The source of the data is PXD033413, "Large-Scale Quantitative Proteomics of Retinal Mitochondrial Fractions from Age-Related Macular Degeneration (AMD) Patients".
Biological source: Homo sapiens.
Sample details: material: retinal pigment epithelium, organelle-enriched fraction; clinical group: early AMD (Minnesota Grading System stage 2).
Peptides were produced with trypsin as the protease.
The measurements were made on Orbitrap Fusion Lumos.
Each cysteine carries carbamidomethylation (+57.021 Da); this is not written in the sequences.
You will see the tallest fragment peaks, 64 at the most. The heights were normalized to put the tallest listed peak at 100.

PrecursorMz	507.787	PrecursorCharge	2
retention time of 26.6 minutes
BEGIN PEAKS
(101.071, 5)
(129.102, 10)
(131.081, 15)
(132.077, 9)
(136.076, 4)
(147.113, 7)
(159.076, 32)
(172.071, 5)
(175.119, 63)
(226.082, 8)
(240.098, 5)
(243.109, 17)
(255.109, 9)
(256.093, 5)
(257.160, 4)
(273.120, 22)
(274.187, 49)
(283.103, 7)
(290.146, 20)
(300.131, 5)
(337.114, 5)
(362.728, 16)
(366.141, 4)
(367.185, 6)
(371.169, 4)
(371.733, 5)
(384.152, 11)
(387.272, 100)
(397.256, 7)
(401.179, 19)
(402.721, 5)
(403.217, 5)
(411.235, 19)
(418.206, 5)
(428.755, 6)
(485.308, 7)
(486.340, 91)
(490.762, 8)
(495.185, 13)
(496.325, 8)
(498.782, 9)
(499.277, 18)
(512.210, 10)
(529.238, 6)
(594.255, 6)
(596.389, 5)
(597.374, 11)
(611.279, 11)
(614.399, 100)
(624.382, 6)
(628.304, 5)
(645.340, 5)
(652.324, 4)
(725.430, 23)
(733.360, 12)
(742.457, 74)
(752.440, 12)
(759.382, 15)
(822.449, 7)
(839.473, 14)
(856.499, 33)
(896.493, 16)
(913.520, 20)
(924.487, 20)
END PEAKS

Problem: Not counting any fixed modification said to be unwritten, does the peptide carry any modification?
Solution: The answer is no.

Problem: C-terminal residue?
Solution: Arginine, written R.

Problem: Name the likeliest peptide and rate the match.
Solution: TGNQQVLVR, probability 99%

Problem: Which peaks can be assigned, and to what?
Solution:
101.07 Imm-Q
131.08 a2
159.08 b2
172.07 int GN
175.12 y1
243.11 int NQ
255.11 b3-H2O
256.09 b3-NH3
257.16 y2-NH3
273.12 b3
274.19 y2
300.13 int GNQ
371.17 int NQQ
371.73 y6++
384.15 b4-NH3
387.27 y3
401.18 b4
428.76 y7++
486.34 y4
498.78 parent-H2O++
499.28 parent-NH3++
512.21 b5-NH3
529.24 b5
597.37 y5-NH3
611.28 b6-NH3
614.40 y5
628.30 b6
725.43 y6-NH3
742.46 y6
822.45 b8-H2O
839.47 y7-NH3
856.50 y7
896.49 y8-NH3
913.52 y8

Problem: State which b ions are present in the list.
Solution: b2, b3, b4, b5 and b6.

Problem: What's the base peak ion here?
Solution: Ion: y3. m/z: 387.272. Corresponds to the last 3 residues (LVR), charge 1+.